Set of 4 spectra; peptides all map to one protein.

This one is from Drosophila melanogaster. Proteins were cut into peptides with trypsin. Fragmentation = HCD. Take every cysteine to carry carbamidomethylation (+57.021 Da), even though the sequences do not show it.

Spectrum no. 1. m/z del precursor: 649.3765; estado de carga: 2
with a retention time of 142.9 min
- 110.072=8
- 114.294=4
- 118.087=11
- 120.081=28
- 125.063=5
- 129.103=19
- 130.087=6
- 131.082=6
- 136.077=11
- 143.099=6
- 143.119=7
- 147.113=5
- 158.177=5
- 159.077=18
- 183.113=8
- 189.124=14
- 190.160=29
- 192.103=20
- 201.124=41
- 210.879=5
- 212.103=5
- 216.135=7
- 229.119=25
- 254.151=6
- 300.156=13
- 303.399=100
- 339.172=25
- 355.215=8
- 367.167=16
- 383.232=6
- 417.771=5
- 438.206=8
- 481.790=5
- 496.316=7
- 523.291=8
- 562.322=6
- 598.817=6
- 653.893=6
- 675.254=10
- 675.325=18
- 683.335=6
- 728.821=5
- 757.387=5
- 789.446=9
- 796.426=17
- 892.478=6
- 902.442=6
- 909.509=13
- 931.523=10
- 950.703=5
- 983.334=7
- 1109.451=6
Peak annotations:
mz,ion
118.087,y1 +V
189.124,y2 +A
229.119,b2 +DL
300.156,b3 +A
683.335,b7
796.426,b8 +L
909.509,b9 +L
892.478,b9-NH3
201.124,a2
383.232,int(PTAL)
496.316,int(PTALL)
Peptide: DLANPTALLLSAV, 0.99

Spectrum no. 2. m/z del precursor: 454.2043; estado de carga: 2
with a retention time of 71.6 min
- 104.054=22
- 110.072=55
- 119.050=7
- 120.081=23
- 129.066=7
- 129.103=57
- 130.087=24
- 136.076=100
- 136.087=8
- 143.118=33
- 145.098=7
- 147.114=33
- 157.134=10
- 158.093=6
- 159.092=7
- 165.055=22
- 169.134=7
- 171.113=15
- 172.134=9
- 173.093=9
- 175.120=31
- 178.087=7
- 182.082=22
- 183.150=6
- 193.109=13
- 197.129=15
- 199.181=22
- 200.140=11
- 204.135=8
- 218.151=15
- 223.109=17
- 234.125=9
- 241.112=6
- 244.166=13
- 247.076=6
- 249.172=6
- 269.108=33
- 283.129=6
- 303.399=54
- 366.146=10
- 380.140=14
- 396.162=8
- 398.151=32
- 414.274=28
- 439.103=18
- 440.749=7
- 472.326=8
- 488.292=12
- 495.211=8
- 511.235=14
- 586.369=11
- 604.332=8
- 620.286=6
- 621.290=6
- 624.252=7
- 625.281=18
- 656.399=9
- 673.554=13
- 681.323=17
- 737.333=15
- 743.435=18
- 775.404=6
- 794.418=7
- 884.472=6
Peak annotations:
mz,ion
182.082,y1 +Y
283.129,y2 +T
269.108,b2 +HM
398.151,b3 +E
511.235,b4 +L
625.281,b5 +N
621.290,y5-H2O
380.140,b3-H2O
241.112,a2
104.054,imm. M
110.072,imm. H
136.076,imm. Y
Peptide: HMELNTY, 0.95

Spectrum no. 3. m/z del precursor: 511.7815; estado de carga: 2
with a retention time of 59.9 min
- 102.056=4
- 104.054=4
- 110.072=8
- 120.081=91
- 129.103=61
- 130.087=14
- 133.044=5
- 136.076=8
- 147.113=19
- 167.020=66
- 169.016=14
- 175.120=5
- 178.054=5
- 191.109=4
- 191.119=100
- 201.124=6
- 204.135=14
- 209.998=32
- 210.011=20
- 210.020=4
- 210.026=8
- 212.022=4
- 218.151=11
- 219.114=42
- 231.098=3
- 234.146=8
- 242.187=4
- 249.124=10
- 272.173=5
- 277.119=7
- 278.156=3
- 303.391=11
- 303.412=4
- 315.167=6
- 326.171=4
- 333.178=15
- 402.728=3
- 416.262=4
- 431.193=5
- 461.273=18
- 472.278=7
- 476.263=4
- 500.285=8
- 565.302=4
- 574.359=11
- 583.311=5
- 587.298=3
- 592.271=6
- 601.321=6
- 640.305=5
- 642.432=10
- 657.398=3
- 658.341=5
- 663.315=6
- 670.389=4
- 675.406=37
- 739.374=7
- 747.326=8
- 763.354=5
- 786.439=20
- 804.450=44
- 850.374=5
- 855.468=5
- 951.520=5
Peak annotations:
mz,ion
147.113,y1 +K
204.135,y2 +G
333.178,y3 +E
461.273,y4 +K
574.359,y5 +I
675.406,y6 +T
804.450,y7 +E
402.728,y7++
951.520,y8 +F
476.263,y8++
219.114,b2 +AF
129.103,y1-H2O
130.087,y1-NH3
315.167,y3-H2O
657.398,y6-H2O
786.439,y7-H2O
431.193,b4-H2O
191.119,a2
231.098,int(ET)
242.187,int(IK)
249.124,int(FE-CO)
277.119,int(FE)
472.278,int(ETIK)
102.056,imm. E
120.081,imm. F
Peptide: AFETIKEGK, 0.99

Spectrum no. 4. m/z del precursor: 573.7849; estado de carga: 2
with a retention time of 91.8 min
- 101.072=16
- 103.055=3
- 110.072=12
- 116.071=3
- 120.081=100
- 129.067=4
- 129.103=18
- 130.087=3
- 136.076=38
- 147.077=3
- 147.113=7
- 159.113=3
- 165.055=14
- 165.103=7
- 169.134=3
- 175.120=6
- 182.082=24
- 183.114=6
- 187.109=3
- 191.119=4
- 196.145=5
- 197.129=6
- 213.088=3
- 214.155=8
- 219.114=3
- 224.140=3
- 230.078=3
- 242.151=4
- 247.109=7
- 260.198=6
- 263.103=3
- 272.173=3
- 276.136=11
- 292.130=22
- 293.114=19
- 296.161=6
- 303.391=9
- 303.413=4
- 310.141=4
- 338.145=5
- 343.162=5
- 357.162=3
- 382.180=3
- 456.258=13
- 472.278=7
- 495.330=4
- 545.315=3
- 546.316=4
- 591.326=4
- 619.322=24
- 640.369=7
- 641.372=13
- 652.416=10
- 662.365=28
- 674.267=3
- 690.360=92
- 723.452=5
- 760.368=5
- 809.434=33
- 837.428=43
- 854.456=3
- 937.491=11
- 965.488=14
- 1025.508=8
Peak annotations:
mz,ion
182.082,y1 +Y
310.141,y2 +Q
456.258,b4
619.322,b5 +Y
690.360,b6 +A
837.428,b7 +F
965.488,b8 +Q
292.130,y2-H2O
293.114,y2-NH3
591.326,a5
662.365,a6
809.434,a7
937.491,a8
191.119,int(AF-CO)
219.114,int(AF)
276.136,int(FQ)
382.180,int(YAF)
101.072,imm. Q
120.081,imm. F
136.076,imm. Y
Peptide: RVAEYAFQY, 0.99

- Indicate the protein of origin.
  Probable isocitrate dehydrogenase [NAD] subunit alpha, mitochondrial (Idh3a, Q9VWH4).

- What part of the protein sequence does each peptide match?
  RVAEYAFQY (194-202), DLANPTALLLSAV (315-327), HMELNTY (332-338), AFETIKEGK (346-354).

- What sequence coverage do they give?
  Residue count: 38 covered of 377 total (10%).